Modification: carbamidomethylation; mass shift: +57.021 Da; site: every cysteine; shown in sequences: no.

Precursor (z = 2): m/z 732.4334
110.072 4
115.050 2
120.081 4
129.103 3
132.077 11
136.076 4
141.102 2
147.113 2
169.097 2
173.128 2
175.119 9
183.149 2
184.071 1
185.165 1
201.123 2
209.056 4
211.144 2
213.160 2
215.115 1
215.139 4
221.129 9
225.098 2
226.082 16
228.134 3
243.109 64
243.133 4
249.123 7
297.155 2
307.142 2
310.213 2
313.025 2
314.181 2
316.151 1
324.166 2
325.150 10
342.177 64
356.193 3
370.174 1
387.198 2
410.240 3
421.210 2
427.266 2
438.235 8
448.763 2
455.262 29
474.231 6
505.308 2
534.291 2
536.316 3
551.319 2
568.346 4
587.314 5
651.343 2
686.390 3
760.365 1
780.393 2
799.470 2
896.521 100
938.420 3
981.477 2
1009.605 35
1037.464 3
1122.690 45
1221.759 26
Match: NQVIIPLVLSPDR
Reliability: 99%
Modified residues: none | Formula: C66H114N18O19 | Mass error: +1.0 ppm | Organism: Homo sapiens | Order not shown by the fragments: N1-Q2, P11-D12
Fragment annotation:
  175.119 y1
  387.198 y3
  474.231 y4
  587.314 y5
  686.390 y6
  799.470 y7
  896.521 y8
  448.763 y8^2
  1009.605 y9
  505.308 y9^2
  1122.690 y10
  1221.759 y11
  243.109 b2
  342.177 b3
  455.262 b4
  568.346 b5
  370.174 y3-17
  225.098 b2-18
  226.082 b2-17
  324.166 b3-18
  325.150 b3-17
  438.235 b4-17
  551.319 b5-17
  215.115 a2
  314.181 a3
  427.266 a4
  173.128 int. LS-28
  183.149 int. IP-28
  185.165 int. VI-28
  201.123 int. LS
  211.144 int. IP
  213.160 int. VI
  228.134 int. QV
  310.213 int. PLV

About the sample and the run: The analysed material came from Homo sapiens. The proteins were cleaved with trypsin. Fragmentation used: HCD.